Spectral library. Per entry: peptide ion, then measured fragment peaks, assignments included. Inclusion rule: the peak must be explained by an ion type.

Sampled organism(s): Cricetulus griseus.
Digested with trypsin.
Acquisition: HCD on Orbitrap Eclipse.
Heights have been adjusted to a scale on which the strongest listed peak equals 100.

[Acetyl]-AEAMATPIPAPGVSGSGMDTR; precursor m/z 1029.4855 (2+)
1441.710,100 <y15>
314.134,95 <b3>
1231.574,88 <y13>
445.174,68 <b4>
516.211,57 <b5>
1063.480,37 <y11>
276.166,27 <y2>
617.262,24 <b6>
243.098,20 <b2>
532.242,17 <y11++>
1542.757,14 <y16>
599.249,11 <b6-H2O>
616.294,11 <y13++>
1613.802,10 <y17>
809.391,9 <b8-H2O>
696.303,7 <b7-H2O>
175.119,6 <y1>
721.359,5 <y15++>
723.308,5 <y7>
304.133,5 <internal MAT>
1344.671,5 <y14>
Probability correct: 0.99

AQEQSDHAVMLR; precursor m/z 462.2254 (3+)
175.118,100 <y1>
584.275,74 <y10-H2O++>
649.304,62 <y11-NH3++ isotope>
593.291,53 <y10++>
648.804,53 <y11-NH3++>
589.347,38 <y5>
520.251,37 <y9-NH3++>
183.076,36 <b2-NH3>
518.309,35 <y4>
648.307,30 <y11-H2O++>
200.103,25 <b2>
519.763,25 <y9-H2O++>
419.241,24 <y3>
464.737,23 <y8++>
726.405,21 <y6>
363.707,20 <y6++>
Probability correct: 0.99

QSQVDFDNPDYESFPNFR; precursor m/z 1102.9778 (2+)
1271.567,100 <y10>
533.283,78 <y4>
327.128,39 <b3-NH3>
1386.605,37 <y11 isotope>
1385.608,36 <y11>
1762.746,32 <y14>
1500.637,31 <y12>
767.386,31 <y6>
1059.487,29 <y8>
1093.975,26 <parent-H2O++>
1647.717,24 <y13>
344.155,24 <b3>
896.428,24 <y7>
680.349,21 <y5>
541.223,21 <b5-NH3>
326.142,15 <b3-H2O>
426.197,15 <b4-NH3>
540.238,15 <b5-H2O>
802.337,14 <b7-H2O>
175.118,14 <y1>
1861.821,13 <y15>
216.098,11 <b2>
198.087,11 <b2-H2O>
1174.519,10 <y9>
425.212,9 <b4-H2O>
443.225,9 <b4>
558.250,8 <b5>
803.323,8 <b7-NH3>
688.297,6 <b6-NH3>
322.187,6 <y2>
516.253,5 <y4-NH3>
343.162,5 <internal QVD>
916.380,5 <b8-H2O>
1368.571,5 <y11-NH3>
Probability correct: 0.99

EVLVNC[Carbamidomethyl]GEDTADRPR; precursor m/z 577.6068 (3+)
645.776,100 <y11++>
751.854,58 <y13++>
695.310,54 <y12++>
201.123,40 <a2>
588.754,24 <y10++>
229.118,17 <b2>
508.739,15 <y9++>
637.270,14 <y11-NH3++>
358.193,12 <y6++>
324.192,11 <b3-H2O>
428.273,10 <y3>
175.119,8 <y1>
272.172,7 <y2>
342.204,7 <b3>
686.811,6 <y12-NH3++>
211.108,6 <b2-H2O>
715.391,6 <y6>
275.080,5 <internal NC[Carbamidomethyl]>
Probability correct: 0.99

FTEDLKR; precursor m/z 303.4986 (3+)
120.080,100 <imm(F)>
381.210,33 <y6++>
208.652,27 <y3++>
531.325,24 <y4>
203.102,15 <internal TE-CO>
321.681,15 <y5-H2O++>
175.118,10 <y1>
416.298,7 <y3>
660.368,7 <y5>
231.096,7 <internal TE>
330.686,7 <y5++>
221.129,5 <a2>
266.166,4 <y4++>
346.125,4 <internal TED>
372.205,3 <y6-H2O++>
249.124,3 <b2>
642.357,2 <y5-H2O>
102.055,2 <imm(E)>
286.188,2 <y2-NH3>
Probability correct: 0.99